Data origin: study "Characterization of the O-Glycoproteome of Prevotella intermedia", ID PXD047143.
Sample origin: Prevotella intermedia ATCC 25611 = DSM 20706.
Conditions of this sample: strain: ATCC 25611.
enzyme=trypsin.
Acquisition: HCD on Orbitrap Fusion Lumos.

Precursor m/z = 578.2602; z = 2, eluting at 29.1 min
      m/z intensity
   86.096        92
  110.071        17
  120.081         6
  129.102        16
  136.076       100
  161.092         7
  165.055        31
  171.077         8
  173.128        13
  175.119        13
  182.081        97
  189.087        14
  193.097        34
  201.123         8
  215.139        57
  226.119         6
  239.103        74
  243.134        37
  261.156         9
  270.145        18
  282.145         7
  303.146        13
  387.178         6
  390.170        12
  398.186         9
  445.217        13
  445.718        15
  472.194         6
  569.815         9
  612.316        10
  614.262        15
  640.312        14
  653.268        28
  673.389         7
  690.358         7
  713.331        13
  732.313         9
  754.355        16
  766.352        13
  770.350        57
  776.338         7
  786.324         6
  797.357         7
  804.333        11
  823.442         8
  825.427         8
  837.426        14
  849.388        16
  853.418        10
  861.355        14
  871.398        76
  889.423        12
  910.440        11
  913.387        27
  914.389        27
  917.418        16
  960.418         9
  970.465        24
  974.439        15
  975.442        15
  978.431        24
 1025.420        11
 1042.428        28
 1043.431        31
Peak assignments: y(1)+ +Y = 182.081, y(2)+ +G = 239.103, y(6)+ = 653.268, y(7)+ +L = 766.352, y(8)+ +M[Oxidation] = 913.387, y(9)+ +E = 1042.428, b(2)+ +IE = 243.134, b(3)+ +M[Oxidation] = 390.170, b(5)+ +LH = 640.312, b(7)+ +GG = 754.355, b(8)+ +Y = 917.418, b(9)+ +G = 974.439, y(8)-CH4SO+ = 849.388, y(9)-CH4SO+ = 978.431, b(7)-CH4SO+ = 690.358, b(8)-CH4SO+ = 853.418, b(9)-CH4SO+ = 910.440, a(2)+ = 215.139, a(5)+ = 612.316, a(8)+ = 889.423, M[Oxidation]LH internal = 398.186, immonium L/I = 86.096, immonium H = 110.071, immonium Y = 136.076, y(8)+ iso1 = 914.389, b(9)+ iso1 = 975.442, y(9)+ iso1 = 1043.431
Rank 1: IEM[Oxidation]LHGGYGY
Confidence: 99%
Precursor error: -0.7 ppm | Explained intensity: 60% | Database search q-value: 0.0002 | Specificity: one end was not made by the enzyme | Stretches of unproven order: none